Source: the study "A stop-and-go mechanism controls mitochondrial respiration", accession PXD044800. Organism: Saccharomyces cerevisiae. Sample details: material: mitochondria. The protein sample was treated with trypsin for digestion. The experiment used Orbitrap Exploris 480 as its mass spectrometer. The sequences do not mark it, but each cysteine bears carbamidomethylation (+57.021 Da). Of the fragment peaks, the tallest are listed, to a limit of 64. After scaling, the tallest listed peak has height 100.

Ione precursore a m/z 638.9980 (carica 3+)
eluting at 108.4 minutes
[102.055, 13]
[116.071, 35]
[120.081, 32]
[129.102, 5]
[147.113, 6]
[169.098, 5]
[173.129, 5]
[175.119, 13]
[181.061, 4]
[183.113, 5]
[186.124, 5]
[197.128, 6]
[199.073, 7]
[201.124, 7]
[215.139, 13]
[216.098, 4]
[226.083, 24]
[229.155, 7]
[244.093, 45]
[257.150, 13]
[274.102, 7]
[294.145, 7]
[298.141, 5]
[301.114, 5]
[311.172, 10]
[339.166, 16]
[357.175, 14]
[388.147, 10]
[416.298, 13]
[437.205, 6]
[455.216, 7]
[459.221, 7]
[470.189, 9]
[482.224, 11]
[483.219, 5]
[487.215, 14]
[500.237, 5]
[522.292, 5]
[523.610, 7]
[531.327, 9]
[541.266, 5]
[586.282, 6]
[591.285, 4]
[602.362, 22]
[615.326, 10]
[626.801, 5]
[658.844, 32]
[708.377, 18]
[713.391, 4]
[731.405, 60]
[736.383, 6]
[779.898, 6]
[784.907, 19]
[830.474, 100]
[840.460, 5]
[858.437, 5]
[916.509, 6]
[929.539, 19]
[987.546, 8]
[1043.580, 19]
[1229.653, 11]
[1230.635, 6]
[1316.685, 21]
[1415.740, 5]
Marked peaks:
| m/z | ion |
|---|---|
| 175.12 | y1 |
| 416.30 | y3 |
| 531.33 | y4 |
| 602.36 | y5 |
| 731.41 | y6 |
| 830.47 | y7 |
| 929.54 | y8 |
| 1043.58 | y9 |
| 522.29 | y9++ |
| 1229.65 | y11 |
| 615.33 | y11++ |
| 1316.69 | y12 |
| 658.84 | y12++ |
| 1415.74 | y13 |
| 708.38 | y13++ |
| 779.90 | y14++ |
| 244.09 | b2 |
| 357.18 | b3 |
| 500.24 | b4 |
| 713.39 | y6-H2O |
| 226.08 | b2-H2O |
| 339.17 | b3-H2O |
| 482.22 | b4-H2O |
| 102.06 | a1 |
| 216.10 | a2 |
| 229.16 | internal LE[Methyl]-CO |
| 257.15 | internal LE[Methyl] |
| 274.10 | internal SGE |
| 301.11 | internal GEN |
| 388.15 | internal SGEN |
Top candidate: ENLE[Methyl]VSGENVVEADLKR
Posterior probability: 90%
Also possible: none close
Chemical formula: C80H135N23O31 | Error: +1.4 ppm | Protein's organism: Saccharomyces cerevisiae | Measured neutral mass: 1913.972 Da | Residues whose order the peaks leave open: E1-N2, G7-E8, L15-K16